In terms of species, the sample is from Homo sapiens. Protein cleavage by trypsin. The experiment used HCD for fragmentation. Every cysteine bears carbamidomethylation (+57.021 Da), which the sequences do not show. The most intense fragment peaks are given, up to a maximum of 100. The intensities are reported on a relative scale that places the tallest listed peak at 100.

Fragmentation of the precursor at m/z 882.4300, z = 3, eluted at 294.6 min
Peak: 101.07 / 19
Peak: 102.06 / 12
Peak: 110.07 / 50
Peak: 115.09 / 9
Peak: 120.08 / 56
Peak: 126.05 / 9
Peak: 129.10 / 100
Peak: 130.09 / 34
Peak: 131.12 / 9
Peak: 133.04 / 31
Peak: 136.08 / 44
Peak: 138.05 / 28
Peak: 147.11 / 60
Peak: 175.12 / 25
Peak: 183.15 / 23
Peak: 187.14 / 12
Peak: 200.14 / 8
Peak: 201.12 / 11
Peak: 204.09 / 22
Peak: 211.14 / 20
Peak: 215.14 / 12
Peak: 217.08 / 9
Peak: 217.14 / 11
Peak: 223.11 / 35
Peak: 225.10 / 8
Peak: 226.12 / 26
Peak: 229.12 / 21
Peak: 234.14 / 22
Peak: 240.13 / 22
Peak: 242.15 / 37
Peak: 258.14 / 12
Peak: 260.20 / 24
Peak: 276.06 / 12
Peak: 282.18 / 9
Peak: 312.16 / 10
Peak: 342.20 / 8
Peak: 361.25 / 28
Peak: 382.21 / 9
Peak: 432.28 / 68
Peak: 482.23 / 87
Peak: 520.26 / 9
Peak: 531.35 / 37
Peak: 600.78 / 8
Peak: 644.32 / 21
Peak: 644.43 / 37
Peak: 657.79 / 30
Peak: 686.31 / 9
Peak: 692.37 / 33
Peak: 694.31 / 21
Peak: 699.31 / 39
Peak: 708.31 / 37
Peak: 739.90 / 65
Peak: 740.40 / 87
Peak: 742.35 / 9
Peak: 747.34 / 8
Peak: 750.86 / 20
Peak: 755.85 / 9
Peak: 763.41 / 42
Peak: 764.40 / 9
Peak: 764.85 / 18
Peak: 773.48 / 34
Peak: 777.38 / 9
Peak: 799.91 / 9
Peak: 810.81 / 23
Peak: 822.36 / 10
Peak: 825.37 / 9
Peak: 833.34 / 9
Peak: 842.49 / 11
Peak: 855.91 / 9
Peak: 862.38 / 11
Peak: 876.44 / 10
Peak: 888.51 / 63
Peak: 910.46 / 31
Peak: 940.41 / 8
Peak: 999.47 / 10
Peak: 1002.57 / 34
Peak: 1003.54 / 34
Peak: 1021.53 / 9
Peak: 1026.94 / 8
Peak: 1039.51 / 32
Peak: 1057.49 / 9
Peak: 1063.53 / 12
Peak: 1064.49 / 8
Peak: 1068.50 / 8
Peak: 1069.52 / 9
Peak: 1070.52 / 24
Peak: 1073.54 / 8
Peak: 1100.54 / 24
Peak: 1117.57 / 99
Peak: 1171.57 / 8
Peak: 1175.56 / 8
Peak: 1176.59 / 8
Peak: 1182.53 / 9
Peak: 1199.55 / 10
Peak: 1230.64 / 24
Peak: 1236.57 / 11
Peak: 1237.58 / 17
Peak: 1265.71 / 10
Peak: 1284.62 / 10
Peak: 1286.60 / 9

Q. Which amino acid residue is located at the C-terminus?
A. Lysine [K].

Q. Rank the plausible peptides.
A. KESHPLAFECDTLDNN[+0.9840]EIVATIK
Conf.: 95%
Could also be: none

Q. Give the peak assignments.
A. 129.10 is y1-H2O, 1117.57 is y10, 482.23 is b4, 432.28 is y4, 888.51 is y8, 147.11 is y1, 120.08 is imm(F), 110.07 is imm(H), 763.41 is b7, 699.31 is b12-H2O^2+, 531.35 is y5, 644.43 is y6, 708.31 is b12^2+, 130.09 is y1-NH3, 773.48 is y7, 692.37 is b6, 1039.51 is b9, 910.46 is b8, 133.04 is imm(C(cam)), 657.79 is b11^2+, 361.25 is y3, 1230.64 is y11, 260.20 is y2, 1100.54 is y10-NH3, 183.15 is internal-PL-CO, 240.13 is b2-H2O, 229.12 is internal-LD, 211.14 is internal-PL, 764.85 is b13^2+, 276.06 is internal-CD, 187.14 is internal-TL-CO, 215.14 is internal-TL, 102.06 is imm(E), 258.14 is b2, 201.12 is internal-LD-CO, 822.36 is b14^2+, 1199.55 is b10, 217.08 is internal-ES, 755.85 is b13-H2O^2+, 382.21 is b7^2+, 282.18 is internal-PLA, 520.26 is b9^2+, 1182.53 is b10-NH3, 342.20 is internal-EIV, 225.10 is internal-SH

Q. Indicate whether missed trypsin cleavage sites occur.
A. The sequence shows 1: after K1.

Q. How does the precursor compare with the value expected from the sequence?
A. Theory gives m/z 882.4303; the error is then -0.3 ppm.